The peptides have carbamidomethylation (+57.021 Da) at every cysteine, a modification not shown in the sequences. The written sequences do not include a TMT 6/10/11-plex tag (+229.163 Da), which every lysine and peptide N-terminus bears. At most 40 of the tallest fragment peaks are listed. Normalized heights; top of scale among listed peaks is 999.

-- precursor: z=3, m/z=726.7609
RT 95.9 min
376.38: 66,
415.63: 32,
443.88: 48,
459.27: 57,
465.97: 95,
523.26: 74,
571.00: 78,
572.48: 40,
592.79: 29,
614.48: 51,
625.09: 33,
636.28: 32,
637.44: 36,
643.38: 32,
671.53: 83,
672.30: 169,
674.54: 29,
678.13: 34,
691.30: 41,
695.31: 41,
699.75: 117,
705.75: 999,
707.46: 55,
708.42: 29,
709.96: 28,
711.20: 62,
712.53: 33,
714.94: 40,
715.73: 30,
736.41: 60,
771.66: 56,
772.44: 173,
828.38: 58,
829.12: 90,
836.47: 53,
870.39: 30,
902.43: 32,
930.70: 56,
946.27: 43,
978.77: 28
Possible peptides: {"KELTPLSDEALM(ox)K": "99%"}
Molecular formula: C88[13C]12H171N18[15N]3O29S; Monoisotopic mass: 2177.2586 Da; Mass error: +1.0 ppm; Protein match: Uncharacterized protein (PAPYR_6916, A0ABQ8ULB2); Residues: 7-19; Species: Paratrimastix pyriformis
Annotation: b10++ (772.44) | b8++ (672.30) | b4++ (465.97) | b6++ (571.00) | y2 (523.26) | y1 (376.38) | b9++ (736.41) | b4 (930.70) | y4 (707.46) | y5 (836.47) | b7++ (614.48) | y9++ (625.09) | y3 (636.28) | y4 13C (708.42)

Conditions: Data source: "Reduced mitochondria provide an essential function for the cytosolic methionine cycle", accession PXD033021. This sample is of Paratrimastix pyriformis origin. Sample conditions: material: cells; tmt channels: differential centrifugation subcellular fractions (LOPIT). Digestion: trypsin. Peptides were fragmented with CID and the spectra were recorded on Orbitrap Fusion. Fragment m/z values are accurate only to about 0.5.